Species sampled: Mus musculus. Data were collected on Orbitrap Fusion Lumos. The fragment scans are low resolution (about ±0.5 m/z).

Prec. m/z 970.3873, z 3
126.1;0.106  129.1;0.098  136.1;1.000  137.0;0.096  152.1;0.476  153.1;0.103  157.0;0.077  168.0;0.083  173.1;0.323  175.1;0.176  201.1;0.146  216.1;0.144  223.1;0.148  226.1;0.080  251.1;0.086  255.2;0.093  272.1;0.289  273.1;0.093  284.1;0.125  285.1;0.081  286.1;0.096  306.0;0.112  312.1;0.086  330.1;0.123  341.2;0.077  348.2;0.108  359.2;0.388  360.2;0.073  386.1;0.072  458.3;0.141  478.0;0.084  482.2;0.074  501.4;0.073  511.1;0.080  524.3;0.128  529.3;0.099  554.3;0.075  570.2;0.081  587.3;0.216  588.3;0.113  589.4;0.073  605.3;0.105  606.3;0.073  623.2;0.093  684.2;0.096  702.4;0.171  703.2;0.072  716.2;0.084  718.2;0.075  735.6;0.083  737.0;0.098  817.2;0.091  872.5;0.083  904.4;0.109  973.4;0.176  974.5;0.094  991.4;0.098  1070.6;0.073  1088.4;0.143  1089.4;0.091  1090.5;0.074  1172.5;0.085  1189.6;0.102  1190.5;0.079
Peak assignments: nothing assigned
Best candidate: unknown
Observed mass: 2908.140 Da